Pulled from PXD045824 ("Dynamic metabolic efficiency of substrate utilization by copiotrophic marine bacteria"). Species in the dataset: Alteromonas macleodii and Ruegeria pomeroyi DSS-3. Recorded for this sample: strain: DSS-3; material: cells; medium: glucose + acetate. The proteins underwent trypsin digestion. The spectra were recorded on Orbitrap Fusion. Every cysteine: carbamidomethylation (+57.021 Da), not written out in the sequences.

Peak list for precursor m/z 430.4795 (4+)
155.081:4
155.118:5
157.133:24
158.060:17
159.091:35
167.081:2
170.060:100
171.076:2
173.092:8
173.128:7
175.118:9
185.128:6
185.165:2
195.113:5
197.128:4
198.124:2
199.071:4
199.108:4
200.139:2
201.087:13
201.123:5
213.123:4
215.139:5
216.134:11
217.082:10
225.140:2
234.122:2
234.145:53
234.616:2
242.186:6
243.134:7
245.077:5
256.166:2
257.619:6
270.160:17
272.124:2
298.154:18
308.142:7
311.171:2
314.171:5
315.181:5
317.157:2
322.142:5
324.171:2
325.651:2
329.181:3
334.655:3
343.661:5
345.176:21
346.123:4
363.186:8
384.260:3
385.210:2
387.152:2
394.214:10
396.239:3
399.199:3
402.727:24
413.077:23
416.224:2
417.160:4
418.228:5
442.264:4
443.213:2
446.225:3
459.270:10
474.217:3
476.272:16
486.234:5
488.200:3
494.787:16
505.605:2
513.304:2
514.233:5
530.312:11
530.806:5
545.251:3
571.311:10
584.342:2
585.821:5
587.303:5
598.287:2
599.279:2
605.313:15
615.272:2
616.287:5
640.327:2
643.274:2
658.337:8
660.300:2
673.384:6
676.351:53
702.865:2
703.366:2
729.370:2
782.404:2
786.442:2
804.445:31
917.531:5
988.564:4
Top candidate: WKTDEAAIKAELESK
Certainty: 0.99
Elemental formula: C76H123N19O26
Monoisotopic mass: 1717.8887 Da
Matched intensity: 63%
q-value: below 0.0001
Protein: D-xylose-binding periplasmic protein (xylF, Q5LV41)
Observed mass: 1717.889 Da
Residues the ladder does not order: W1-K2, D4-E5, S14-K15
Interpreted peaks: 157.133 is internal AI-CO, 159.091 is imm W, 173.092 is y3-H2O(2+), 185.128 is internal AI, 199.071 is internal TD-H2O, 200.139 is internal KA, 201.087 is internal EA, 215.139 is internal EL-CO, 216.134 is y2-H2O, 217.082 is internal TD, 234.145 is y2, 242.186 is internal IK, 243.134 is internal EL, 245.077 is internal DE, 256.166 is internal AAI, 257.619 is b4-NH3(2+), 272.124 is internal EAA, 298.154 is b2-NH3, 311.171 is internal KAE-H2O, 314.171 is internal AEL, 315.181 is b2, 322.142 is b5-NH3(2+), 329.181 is internal KAE, 345.176 is y3-H2O, 346.123 is internal TDE, 363.186 is y3, 384.260 is internal AAIK, 385.210 is internal EAAI, 387.152 is internal DEAA, 394.214 is y7-NH3(2+), 399.199 is b3-NH3, 402.727 is y7(2+), 416.224 is b3, 417.160 is internal TDEA, 442.264 is internal IKAE, 443.213 is internal AELE, 459.270 is y8(2+), 474.217 is internal KTDE, 476.272 is y4, 494.787 is y9(2+), 514.233 is b4-NH3, 530.312 is y10(2+), 585.821 is y11-H2O(2+), 587.303 is y5-H2O, 605.313 is y5, 643.274 is b5-NH3, 658.337 is y6-H2O, 660.300 is b5, 676.351 is y6, 702.865 is y13(2+), 703.366 is y13(2+) 13C, 786.442 is y7-H2O, 804.445 is y7, 917.531 is y8, 988.564 is y9